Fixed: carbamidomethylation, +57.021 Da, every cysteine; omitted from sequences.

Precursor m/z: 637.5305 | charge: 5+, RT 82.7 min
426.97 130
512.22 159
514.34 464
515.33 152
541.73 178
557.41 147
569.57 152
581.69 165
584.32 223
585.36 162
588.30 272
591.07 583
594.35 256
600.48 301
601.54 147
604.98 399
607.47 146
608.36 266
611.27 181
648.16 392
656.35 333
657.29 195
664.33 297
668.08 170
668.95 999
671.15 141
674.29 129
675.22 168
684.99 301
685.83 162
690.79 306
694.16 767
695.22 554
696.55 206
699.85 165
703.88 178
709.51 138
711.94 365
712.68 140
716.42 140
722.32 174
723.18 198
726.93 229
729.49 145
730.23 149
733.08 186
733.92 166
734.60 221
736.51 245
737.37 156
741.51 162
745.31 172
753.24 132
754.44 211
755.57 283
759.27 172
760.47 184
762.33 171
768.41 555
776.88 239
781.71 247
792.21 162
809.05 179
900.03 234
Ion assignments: b4 514.34 | b4 13C 515.33 | b5 611.27 | b11 2+ 648.16 | b17 3+ 656.35 | b12 2+ 711.94 | y6 759.27
Possible identities:
1. DRIEPRPTSIEKEVFPAMVNDKQLHSF 0.90
Calculated monoisotopic mass: 3182.6183 Da
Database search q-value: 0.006
Protein's organism: Schizosaccharomyces pombe
Measured neutral mass: 3182.616 Da
Order taken from the database: D1-E4, R6-E11, E13-A17, M18-D21, K22-F27

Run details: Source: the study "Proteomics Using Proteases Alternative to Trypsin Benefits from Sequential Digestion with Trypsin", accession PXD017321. The sample originates from Schizosaccharomyces pombe OY26. The sample: strain: oy26; material: whole cell lysate; extract: in-gel digest with AspN. Proteins were subjected to digestion with Asp-N. Mass spectrometer: LTQ Orbitrap Elite. Fragmentation method: CID. Fragments were measured at unit resolution, so match them within 0.5 m/z.